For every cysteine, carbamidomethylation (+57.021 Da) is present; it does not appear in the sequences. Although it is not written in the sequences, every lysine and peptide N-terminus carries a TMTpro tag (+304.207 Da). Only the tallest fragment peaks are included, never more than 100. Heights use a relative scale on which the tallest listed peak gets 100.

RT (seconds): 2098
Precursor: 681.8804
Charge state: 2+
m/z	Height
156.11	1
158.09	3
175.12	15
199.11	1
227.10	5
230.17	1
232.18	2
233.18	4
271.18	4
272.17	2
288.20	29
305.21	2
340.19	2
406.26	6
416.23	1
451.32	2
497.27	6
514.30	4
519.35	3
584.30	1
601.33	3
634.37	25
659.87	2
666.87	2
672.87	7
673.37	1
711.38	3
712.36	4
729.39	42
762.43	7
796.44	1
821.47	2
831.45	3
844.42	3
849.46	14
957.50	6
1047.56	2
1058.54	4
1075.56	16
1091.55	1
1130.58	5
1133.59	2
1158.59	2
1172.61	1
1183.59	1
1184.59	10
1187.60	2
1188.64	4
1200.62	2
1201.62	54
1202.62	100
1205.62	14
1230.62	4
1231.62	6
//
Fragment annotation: y1-17 at 158.09, y1 at 175.12, internal-PE-28 at 199.11, internal-PE at 227.10, y2-17 at 271.18, y2 at 288.20, cleaved tag at 305.21, internal-PEL at 340.19, b1 at 406.26, y4-17 at 497.27, y4 at 514.30, b2 at 519.35, y5-17 at 584.30, y5 at 601.33, b3 at 634.37, prec-18^2+ at 672.87, prec-17^2+ at 673.37, y6-18 at 711.38, y6-17 at 712.36, y6 at 729.39, b4 at 762.43, a5 at 821.47, b5-18 at 831.45, y7 at 844.42, b5 at 849.46, y8 at 957.50, a7 at 1047.56, b7 at 1075.56, b8 at 1188.64
Hits:
- TLDQSPELR (secure, 99%)
Modified residues: only the fixed ones
Chemical formula: C52[13C]7H100N14[15N]2O20
Calculated monoisotopic mass: 1361.7475 Da
Error: -0.9 ppm
Observed mass: 1361.746 Da
Order not shown by the fragments: P6-E7

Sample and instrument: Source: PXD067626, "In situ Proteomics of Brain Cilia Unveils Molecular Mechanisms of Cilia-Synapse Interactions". The origin of the sample is Mus musculus. Recorded for this sample: extract: streptavidin-enriched biotinylated proteins; fraction: fraction 2. Proteolysis was carried out with trypsin. Which fragmentation method? HCD.